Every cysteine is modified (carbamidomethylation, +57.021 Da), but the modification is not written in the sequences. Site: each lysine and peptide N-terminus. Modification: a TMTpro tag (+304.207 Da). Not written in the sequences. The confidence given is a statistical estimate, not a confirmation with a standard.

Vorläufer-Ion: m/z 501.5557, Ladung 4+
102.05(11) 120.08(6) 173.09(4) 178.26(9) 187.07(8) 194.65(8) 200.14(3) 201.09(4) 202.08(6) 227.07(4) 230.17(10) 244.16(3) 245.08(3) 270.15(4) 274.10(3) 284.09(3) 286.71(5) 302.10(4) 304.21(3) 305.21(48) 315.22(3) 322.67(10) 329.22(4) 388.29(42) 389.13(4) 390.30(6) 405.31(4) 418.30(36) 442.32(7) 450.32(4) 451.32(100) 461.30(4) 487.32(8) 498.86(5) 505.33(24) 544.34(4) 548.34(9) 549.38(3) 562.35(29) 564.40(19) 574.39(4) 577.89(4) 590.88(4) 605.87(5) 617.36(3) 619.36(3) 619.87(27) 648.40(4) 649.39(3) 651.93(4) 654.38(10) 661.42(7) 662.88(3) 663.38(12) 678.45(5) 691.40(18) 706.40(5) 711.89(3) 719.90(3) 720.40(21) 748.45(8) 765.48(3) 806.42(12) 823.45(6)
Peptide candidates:
  LSGEDKSNIK: 99%
PTMs: only the fixed ones
Molecular formula: C69[13C]21H154N16[15N]6O27
Calculated monoisotopic mass: 2002.1880 Da
Error: +2.8 ppm
Explained intensity: 71%
Backbone bonds with an ion: 9 of 9
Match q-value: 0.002
Observed mass: 2002.194 Da
Peak identities:
102.05 immonium E
187.07 internal GE
202.08 internal SN
227.07 internal ED-18
245.08 internal ED
274.10 internal SGE
284.09 internal GED-18
302.10 internal GED
305.21 tag ion
389.13 internal SGED
390.30 a1
418.30 b1
451.32 y1
487.32 b2-18
505.33 b2
544.34 b3-18
548.34 internal DK
562.35 b3
564.40 y2
590.88 y5-17(2+)
619.87 b6(2+)
648.40 y6-17(2+)
654.38 b7-18(2+)
661.42 y3-17
663.38 b7(2+)
678.45 y3
691.40 b4
711.89 b8-17(2+)
720.40 b8(2+)
748.45 y4-17
765.48 y4
806.42 b5

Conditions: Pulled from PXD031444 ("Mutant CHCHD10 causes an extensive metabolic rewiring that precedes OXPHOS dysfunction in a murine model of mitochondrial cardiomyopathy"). Origin (species): Mus musculus. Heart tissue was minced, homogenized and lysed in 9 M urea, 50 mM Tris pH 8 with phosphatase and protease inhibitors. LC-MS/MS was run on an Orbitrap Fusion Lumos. Sample details: material: heart. Cleavage enzyme: trypsin. The spectra come from Orbitrap Fusion Lumos, and fragmentation was by HCD.